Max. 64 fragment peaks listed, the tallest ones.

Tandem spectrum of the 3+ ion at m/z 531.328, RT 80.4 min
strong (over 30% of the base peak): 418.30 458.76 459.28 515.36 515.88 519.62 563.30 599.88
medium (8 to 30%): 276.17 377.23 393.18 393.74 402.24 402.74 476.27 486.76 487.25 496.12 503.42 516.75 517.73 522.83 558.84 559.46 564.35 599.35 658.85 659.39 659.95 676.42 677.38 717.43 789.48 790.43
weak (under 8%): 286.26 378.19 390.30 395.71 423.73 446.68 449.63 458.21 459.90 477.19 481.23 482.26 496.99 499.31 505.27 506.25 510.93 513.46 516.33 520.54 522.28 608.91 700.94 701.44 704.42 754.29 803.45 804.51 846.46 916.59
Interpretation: (+304.21)-VAAGTVLLSVTTR
Assignment confidence: 0.99
Matched intensity: 36% | Protein match: Nicotinate-nucleotide pyrophosphorylase [carboxylating] (KY5_4479, A0A291QDC1) | Residues: 128-140 | Species: Streptomyces formicae | Measured neutral mass: 1590.962 Da | Stretches of unproven order: V1-A2, A3-T5, T12-R13
What each peak is: {"276.17": "y2 +TR", "377.23": "y3 +T", "476.27": "y4 +V", "563.30": "y5 +S", "676.42": "y6 +L", "789.48": "y7 +L", "559.46": "y11(2+)", "704.42": "b5", "803.45": "b6 +V", "402.24": "b6(2+)", "916.59": "b7 +L", "458.76": "b7(2+)", "515.36": "b8(2+) +L", "558.84": "b9(2+) +S", "658.85": "b11(2+) +VT", "599.35": "b10-18(2+)", "378.19": "y3 M+1", "477.19": "y4 M+1"}

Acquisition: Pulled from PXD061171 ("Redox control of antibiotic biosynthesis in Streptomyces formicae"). Material from Streptomyces formicae was analysed. The sample: material: whole-cell biomass; medium: SFM agar; time: 5 days growth. The enzyme used for digestion was trypsin. Recorded with CID fragmentation (instrument: Orbitrap Eclipse). Low-resolution MS/MS; allow 0.5 m/z on fragment masses.